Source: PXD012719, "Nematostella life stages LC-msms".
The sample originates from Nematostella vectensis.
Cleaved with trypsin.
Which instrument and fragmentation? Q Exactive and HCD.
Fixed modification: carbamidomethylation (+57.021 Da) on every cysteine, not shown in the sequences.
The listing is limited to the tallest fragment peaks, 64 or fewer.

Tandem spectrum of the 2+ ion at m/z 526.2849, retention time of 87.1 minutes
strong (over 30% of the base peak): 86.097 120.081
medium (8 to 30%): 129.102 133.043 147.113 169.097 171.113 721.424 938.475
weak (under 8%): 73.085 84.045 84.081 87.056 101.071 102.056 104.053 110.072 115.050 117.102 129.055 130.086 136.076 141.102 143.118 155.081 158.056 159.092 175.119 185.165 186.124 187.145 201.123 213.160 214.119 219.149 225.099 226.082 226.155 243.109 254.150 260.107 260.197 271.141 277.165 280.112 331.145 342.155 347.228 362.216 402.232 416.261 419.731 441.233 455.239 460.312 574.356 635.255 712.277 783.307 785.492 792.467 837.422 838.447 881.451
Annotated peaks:
147.113: y1
260.197: y2
347.228: y3
460.312: y4
574.356: y5
721.424: y6
881.451: y7
441.233: y7++
938.475: y8
171.113: b2
331.145: b3
129.102: y1-H2O
130.086: y1-NH3
143.118: a2
201.123: LS internal
84.081: immonium K-NH3
86.097: immonium L/I
87.056: immonium N
120.081: immonium F
133.043: immonium C(cam)
Putative peptide: LGCFNLSLK
Certainty: confident, 99%
Mods: only the fixed ones
Chemical formula: C47H78N12O13S
Calculated monoisotopic mass: 1050.5532 Da
Precursor mass error: +1.9 ppm
Bonds covered: 8 of 8
Source protein: histone deacetylase (NEMVEDRAFT_v1g79092, A7RFA3)
Protein positions: 272-280
Organism: Nematostella vectensis
Measured neutral mass: 1050.555 Da
Stretches of unproven order: none